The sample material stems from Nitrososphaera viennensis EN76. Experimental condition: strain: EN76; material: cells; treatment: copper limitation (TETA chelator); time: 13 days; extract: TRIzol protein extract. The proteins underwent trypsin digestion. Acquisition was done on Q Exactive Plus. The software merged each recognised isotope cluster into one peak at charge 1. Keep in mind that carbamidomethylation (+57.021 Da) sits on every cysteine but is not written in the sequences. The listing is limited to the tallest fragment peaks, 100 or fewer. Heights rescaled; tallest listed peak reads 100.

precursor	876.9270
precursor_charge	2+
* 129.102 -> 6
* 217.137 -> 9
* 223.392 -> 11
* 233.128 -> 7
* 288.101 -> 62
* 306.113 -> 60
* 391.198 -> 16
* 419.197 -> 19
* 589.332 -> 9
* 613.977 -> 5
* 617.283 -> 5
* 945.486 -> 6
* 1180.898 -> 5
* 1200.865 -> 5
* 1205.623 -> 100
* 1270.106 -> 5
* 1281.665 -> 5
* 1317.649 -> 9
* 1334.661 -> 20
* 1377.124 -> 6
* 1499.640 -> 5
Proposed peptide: SSMIEPYLQDENAKK (high)
Mods: none
Precursor mass error: -0.3 ppm
Intensity explained: 74%
Bond coverage: 4 of 14
Measured neutral mass: 1751.839 Da
Identified fragments: y1-18 at 129.102, b3-18 at 288.101, b3 at 306.113, b4 at 419.197, y5 at 589.332, y10 at 1205.623, y11 at 1334.661